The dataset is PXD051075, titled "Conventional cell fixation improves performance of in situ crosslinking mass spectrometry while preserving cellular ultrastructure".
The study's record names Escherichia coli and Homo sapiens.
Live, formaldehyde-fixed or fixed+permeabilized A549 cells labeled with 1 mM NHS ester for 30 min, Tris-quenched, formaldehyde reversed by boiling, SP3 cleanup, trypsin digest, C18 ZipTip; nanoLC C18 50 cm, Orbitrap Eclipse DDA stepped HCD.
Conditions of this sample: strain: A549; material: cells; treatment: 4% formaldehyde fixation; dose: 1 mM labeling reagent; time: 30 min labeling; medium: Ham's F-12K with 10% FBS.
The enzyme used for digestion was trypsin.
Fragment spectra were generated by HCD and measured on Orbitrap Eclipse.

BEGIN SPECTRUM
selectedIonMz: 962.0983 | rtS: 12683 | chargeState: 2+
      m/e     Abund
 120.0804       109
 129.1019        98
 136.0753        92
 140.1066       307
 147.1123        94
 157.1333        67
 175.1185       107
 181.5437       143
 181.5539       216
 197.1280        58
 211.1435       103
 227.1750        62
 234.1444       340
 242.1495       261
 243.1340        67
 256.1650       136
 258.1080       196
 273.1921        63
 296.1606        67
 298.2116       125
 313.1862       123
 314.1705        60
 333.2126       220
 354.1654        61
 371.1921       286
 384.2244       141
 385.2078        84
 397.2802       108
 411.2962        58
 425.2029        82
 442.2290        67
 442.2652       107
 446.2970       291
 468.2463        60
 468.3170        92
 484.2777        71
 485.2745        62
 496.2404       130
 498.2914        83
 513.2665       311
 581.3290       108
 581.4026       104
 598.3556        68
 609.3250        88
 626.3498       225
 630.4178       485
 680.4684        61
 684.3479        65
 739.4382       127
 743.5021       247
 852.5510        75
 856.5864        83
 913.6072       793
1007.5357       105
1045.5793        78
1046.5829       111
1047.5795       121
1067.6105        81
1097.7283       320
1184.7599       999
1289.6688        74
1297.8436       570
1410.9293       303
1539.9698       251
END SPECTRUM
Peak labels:
147.11: y1
234.14: y2
333.21: y3
446.30: y4
630.42: y5
743.50: y6
856.59: y7
913.61: y8
1097.73: y9
1184.76: y10
1297.84: y11
1410.93: y12
1539.97: y13
256.17: b3
384.22: b4
513.27: b5
626.35: b6
739.44: b7
1067.61: b10
129.10: y1-H2O
496.24: b5-NH3
609.33: b6-NH3
485.27: a5
598.36: a6
227.18: internal LL
242.15: internal LQ
243.13: internal EL
258.11: internal QE
298.21: internal IK(+56.03)
313.19: internal ALQ
371.19: internal LQE
397.28: internal K(+56.03)LV
411.30: internal LIK(+56.03)
442.23: internal ALQE
442.27: internal LSK(+56.03)G
468.32: internal K(+56.03)GLI
484.28: internal LQEL
Candidate sequences:
1) AALQELLSK(+56.03)GLIK(+56.03)LVSK - 90%
PTMs: propionylation on K9 and propionylation on K13; Mass error: +0.2 ppm; Share of listed intensity explained: 75%; Bond coverage: 14 of 16; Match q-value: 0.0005; Protein's organism: Homo sapiens; Residues the ladder does not order: A1-L3